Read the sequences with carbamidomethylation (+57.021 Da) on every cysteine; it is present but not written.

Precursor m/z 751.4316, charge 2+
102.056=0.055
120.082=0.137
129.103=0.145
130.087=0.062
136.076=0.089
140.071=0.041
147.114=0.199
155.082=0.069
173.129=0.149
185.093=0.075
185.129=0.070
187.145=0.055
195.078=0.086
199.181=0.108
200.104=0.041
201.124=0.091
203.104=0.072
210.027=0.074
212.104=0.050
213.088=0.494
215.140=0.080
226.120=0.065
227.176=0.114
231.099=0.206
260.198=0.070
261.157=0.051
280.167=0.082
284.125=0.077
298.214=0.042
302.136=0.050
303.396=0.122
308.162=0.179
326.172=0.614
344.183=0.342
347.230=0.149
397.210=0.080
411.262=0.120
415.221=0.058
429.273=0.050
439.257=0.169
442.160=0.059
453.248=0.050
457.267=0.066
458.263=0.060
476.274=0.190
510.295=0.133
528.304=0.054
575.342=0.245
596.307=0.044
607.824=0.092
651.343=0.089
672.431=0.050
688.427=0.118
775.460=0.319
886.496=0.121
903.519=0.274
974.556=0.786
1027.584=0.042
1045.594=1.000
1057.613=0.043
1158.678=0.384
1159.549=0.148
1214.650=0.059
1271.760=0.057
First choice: ETLLAAQSIVESLK, 99%
Modified residues: none; Precursor mass error: +5.8 ppm; Intensity explained: 77%; Cleavages seen: 12 of 13; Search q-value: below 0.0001; Source protein: LD24471p (LD24471, O77477); Location: 254-267
Peak assignments:
  102.06 a1
  129.10 y1-H2O
  130.09 y1-NH3
  147.11 y1
  173.13 internal-SI-CO
  185.13 internal-LA
  187.15 internal-TL-CO
  199.18 internal-LL-CO
  200.10 internal-AQ
  201.12 internal-SI
  203.10 a2
  213.09 b2-H2O
  215.14 internal-TL
  227.18 internal-LL
  231.10 b2
  260.20 y2
  298.21 internal-LLA
  326.17 b3-H2O
  344.18 b3
  347.23 y3
  429.27 a4
  439.26 b4-H2O
  457.27 b4
  458.26 y4-H2O
  476.27 y4
  510.30 b5-H2O
  528.30 b5
  575.34 y5
  688.43 y6
  775.46 y7
  886.50 y8-NH3
  903.52 y8
  974.56 y9
  1027.58 y10-H2O
  1045.59 y10
  1158.68 y11
  1271.76 y12

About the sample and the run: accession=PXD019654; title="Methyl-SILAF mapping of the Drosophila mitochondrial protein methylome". organism=Drosophila melanogaster. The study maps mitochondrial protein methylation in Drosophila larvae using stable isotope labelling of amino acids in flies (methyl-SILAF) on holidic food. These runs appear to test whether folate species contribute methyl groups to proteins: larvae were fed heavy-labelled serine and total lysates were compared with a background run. Protease for the digest: trypsin. Fragmentation type: HCD.